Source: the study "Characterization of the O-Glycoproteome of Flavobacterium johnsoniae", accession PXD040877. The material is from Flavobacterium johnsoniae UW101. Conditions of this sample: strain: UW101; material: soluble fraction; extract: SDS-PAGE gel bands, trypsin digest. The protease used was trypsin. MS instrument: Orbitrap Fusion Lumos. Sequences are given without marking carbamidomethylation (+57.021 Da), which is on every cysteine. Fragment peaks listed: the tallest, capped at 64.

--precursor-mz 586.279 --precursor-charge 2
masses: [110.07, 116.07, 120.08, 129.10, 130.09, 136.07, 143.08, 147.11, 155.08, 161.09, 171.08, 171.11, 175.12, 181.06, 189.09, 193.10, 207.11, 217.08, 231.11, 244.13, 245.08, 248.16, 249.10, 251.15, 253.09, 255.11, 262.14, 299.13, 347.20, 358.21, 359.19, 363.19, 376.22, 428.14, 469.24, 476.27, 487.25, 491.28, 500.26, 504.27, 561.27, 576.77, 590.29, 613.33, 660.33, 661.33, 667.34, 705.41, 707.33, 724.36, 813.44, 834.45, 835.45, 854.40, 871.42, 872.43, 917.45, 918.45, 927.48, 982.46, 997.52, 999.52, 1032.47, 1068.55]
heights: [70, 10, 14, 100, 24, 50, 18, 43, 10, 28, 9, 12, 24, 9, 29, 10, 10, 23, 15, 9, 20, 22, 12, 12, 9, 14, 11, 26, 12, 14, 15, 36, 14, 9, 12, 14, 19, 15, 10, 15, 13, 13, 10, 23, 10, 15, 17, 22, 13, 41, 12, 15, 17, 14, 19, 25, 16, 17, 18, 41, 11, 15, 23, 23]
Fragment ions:
147.11 y1
363.19 y3
476.27 y4
613.33 y5
813.44 y7
927.48 y8
245.08 b2
129.10 y1-18
130.09 y1-17
428.14 b4-18
217.08 a2
110.07 imm(H)
Possible sequences:
#1 DENSIHLSEK | secure
Molecular formula: C48H78N14O20 | Calculated monoisotopic mass: 1170.5517 Da | Explained intensity: 31% | Backbone bonds with an ion: 6 of 9 | Protein's organism: Flavobacterium johnsoniae | Neutral mass: 1170.543 Da | Order not fixed by the main ion series: D1-E2, S4-I5, S8-E9